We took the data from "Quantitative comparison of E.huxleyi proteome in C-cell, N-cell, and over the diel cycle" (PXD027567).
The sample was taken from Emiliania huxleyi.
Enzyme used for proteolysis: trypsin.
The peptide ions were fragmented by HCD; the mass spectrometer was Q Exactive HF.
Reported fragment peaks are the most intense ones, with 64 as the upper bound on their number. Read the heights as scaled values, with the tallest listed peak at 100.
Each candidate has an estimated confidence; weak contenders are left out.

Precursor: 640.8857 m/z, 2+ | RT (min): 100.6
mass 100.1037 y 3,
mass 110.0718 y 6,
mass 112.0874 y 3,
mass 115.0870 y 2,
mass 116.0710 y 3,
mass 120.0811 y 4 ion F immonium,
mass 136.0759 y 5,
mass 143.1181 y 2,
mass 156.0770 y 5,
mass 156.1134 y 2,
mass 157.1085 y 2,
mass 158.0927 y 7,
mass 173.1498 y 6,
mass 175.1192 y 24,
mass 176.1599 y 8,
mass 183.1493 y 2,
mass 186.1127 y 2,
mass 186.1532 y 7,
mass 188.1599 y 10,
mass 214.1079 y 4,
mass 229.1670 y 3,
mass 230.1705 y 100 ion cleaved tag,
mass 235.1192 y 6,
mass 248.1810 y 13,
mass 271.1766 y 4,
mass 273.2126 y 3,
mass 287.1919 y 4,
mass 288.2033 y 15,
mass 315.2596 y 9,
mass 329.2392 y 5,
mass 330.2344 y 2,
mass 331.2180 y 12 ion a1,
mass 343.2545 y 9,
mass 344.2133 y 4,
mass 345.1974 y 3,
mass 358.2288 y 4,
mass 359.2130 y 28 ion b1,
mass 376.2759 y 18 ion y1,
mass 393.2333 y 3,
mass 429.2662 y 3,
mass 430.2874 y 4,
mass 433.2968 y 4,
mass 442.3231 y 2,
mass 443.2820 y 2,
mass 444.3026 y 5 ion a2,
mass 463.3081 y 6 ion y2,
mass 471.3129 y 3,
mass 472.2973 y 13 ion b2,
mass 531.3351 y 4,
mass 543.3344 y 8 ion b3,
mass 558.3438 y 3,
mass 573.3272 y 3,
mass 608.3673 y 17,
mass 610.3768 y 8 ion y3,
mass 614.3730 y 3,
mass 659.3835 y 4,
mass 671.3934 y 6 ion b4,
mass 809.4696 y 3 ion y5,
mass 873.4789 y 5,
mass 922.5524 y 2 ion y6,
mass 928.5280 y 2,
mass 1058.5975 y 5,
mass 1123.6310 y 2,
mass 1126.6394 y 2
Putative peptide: (+229.16)-ELAQFSK(+229.16) (0.99)
Mods: a TMT 6/10/11-plex tag on the N-terminus and a TMT 6/10/11-plex tag on K7; Elemental formula: C53[13C]8H99N11[15N]2O16; Monoisotopic mass: 1279.7542 Da; Mass error: +2.1 ppm; Matched intensity: 45%; Neutral mass: 1279.757 Da